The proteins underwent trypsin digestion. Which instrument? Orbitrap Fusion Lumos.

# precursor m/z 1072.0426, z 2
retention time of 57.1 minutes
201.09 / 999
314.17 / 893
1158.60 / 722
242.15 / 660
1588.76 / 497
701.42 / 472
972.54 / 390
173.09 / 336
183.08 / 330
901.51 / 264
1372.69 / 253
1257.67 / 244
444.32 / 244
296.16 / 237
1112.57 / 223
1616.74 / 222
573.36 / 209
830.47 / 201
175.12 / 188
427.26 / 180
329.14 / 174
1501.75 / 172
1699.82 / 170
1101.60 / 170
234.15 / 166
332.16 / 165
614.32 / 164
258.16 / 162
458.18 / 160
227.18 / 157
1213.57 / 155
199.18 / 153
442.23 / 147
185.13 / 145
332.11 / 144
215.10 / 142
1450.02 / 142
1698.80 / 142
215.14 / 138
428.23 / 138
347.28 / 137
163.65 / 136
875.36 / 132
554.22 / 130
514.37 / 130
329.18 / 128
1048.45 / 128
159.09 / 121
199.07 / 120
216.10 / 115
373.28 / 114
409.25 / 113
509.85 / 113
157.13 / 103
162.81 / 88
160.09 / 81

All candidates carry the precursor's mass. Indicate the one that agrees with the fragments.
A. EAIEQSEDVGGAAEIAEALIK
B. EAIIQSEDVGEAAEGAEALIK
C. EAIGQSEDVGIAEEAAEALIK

B, that is, EAIIQSEDVGEAAEGAEALIK. Matches (b and y ions) = 5 for A, 15 for B and 5 for C.

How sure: high
Identified fragments: 373.28 is y3, 444.32 is y4, 573.36 is y5, 701.42 is y7, 830.47 is y8, 901.51 is y9, 972.54 is y10, 1158.60 is y12, 1257.67 is y13, 1372.69 is y14, 1501.75 is y15, 1588.76 is y16, 201.09 is b2, 314.17 is b3, 427.26 is b4, 1698.80 is y17-H2O, 1699.82 is y17-NH3, 183.08 is b2-H2O, 296.16 is b3-H2O, 409.25 is b4-H2O, 173.09 is a2, 185.13 is internal-AI, 199.18 is internal-II-CO, 215.10 is internal-DV, 216.10 is internal-QS, 227.18 is internal-II, 242.15 is internal-IQ, 329.14 is internal-GEAA, 329.18 is internal-IQS, 332.11 is internal-SED